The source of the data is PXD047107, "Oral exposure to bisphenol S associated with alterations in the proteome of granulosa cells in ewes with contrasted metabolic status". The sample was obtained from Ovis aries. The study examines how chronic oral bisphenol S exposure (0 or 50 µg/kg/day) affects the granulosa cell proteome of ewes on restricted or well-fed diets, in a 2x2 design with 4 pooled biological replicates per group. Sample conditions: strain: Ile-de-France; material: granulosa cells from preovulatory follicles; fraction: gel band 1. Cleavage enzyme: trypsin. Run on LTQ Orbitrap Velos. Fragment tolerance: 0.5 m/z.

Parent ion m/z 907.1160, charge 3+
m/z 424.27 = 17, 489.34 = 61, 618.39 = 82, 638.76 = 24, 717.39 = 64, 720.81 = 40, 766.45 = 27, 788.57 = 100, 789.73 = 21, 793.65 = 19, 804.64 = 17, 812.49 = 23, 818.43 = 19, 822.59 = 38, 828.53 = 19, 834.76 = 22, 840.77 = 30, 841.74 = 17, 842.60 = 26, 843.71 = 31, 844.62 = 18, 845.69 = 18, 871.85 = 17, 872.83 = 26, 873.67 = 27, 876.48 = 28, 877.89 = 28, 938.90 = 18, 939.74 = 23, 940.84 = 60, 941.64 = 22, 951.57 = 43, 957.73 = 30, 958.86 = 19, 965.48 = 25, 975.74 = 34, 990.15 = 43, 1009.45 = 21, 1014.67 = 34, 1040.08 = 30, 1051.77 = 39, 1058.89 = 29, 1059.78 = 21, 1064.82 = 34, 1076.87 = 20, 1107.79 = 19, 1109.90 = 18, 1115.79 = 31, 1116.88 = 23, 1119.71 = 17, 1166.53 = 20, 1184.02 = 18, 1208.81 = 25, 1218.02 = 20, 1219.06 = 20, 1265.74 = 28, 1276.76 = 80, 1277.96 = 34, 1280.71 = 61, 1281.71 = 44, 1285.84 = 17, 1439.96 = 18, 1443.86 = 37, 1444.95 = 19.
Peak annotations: 489.34 [y3 +WQR], 618.39 [y4 +E], 717.39 [y5 +V], 788.57 [y6 +A], 1064.82 [y8 +YI], 1276.76 [y10 +PD], 1439.96 [y11 +Y], 720.81 [y11++], 822.59 [y13++ +GF], 1166.53 [y19++], 876.48 [b8], 975.74 [b9 +V], 1280.71 [b12 +TGF], 1443.86 [b13 +Y], 828.53 [b15++ +PD], 1051.77 [b19++], 957.73 [b17-H2O++ or b9-H2O], 789.73 [y6 13C], 1277.96 [y10 13C], 1281.71 [b12 13C], 1444.95 [b13 13C]
Proposed sequence: STLSVTC[Propionamide]LVTGFYPDYIAVEWQR
Probability correct: 65%
Other candidates: another sequence or form (prob. 35%)
Measured neutral mass: 2718.326 Da